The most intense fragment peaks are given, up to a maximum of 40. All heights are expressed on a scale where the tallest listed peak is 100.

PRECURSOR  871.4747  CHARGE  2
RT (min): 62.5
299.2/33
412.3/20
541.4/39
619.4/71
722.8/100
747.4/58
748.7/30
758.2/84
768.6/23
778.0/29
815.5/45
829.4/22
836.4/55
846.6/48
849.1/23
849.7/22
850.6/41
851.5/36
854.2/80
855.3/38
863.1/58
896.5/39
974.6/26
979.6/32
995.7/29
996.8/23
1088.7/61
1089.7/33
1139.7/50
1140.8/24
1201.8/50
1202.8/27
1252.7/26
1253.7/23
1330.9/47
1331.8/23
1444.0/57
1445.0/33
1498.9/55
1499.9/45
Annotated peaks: 619.4 [y5], 747.4 [y6 +K], 846.6 [y7 +V], 974.6 [y8 +Q], 1088.7 [y9 +N], 1201.8 [y10 +L], 1330.9 [y11 +E], 1444.0 [y12 +L], 722.8 [y12^2], 299.2 [b2 +(+57.02)-IQ], 412.3 [b3 +L], 541.4 [b4 +E], 768.6 [b6 +LN], 896.5 [b7 +Q], 995.7 [b8 +V], 829.4 [y7-NH3], 996.8 [b8+i], 1089.7 [y9+i], 1202.8 [y10+i], 1331.8 [y11+i], 1445.0 [y12+i]
Shortlist:
* (+57.02)-IQLELNQVKSEIDR | more likely than not

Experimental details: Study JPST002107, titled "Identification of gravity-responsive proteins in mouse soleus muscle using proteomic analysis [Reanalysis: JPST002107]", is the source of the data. Sample organism: Mus musculus. The proteins underwent trypsin digestion. The instrument in this experiment was LTQ Orbitrap Elite; ions were fragmented by CID. The fragment scans are low resolution (about ±0.5 m/z).